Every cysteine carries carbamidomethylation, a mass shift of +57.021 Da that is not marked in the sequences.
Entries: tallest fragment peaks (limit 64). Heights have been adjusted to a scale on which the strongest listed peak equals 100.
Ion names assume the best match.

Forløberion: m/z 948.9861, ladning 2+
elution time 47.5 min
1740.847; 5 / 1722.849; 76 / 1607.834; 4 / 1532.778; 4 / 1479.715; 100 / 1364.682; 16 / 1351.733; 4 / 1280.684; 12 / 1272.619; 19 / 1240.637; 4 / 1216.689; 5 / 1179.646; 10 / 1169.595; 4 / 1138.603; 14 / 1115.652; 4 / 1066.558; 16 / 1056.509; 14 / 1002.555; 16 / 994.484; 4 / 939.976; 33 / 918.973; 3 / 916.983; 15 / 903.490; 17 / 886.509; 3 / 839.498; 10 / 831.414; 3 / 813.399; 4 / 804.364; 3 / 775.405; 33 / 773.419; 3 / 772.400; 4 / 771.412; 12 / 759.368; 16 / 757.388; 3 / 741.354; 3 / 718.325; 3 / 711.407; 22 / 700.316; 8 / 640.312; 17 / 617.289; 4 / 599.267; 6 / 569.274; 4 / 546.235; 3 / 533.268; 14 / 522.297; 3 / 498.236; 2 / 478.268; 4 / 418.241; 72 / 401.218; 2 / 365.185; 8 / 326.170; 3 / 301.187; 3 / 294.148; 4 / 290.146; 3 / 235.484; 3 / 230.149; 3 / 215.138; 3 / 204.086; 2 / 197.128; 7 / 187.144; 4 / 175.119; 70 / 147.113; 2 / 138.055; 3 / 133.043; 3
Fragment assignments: 147.113 -> y1 +K; 294.148 -> y2 +M(ox); 365.185 -> y3 +A; 775.405 -> y7; 903.490 -> y8 +K; 1066.558 -> y9 +Y; 1179.646 -> y10 +L; 1280.684 -> y11 +T; 1351.733 -> y12 +A; 215.138 -> b2 +LT; 546.235 -> b5 +ESD; 617.289 -> b6 +A; 718.325 -> b7 +T; 831.414 -> b8 +L; 994.484 -> b9 +Y; 1532.778 -> b14; 230.149 -> y2-CH4SO; 301.187 -> y3-CH4SO; 711.407 -> y7-CH4SO; 757.388 -> y7-H2O; 839.498 -> y8-CH4SO; 1002.555 -> y9-CH4SO; 1115.652 -> y10-CH4SO; 1216.689 -> y11-CH4SO; 197.128 -> b2-H2O; 326.170 -> b3-H2O; 599.267 -> b6-H2O; 700.316 -> b7-H2O; 813.399 -> b8-H2O; 187.144 -> a2; 916.983 -> p-CH4SO(2+); 939.976 -> p-H2O(2+)
Likeliest peptide: LTESDATLYKPALEAM(ox)K
ID confidence: confident
Calculated monoisotopic mass: 1895.9550 Da
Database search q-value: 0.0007
Source protein: 26S proteasome regulatory subunit RPN1 (SMACR_04798, A0A8S9A7L0)
Position in protein: 66-82
Taxon: Sordaria macrospora

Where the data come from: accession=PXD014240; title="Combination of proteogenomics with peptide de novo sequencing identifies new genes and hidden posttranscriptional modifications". Biological source: Sordaria macrospora. Recorded for this sample: strain: R19027 (wild type); genotype: wild type; genome: PRJNA391581; material: mycelium; time: 7 days; medium: BMM liquid medium; method: trypsin digestion, pH 8. Digestion: trypsin.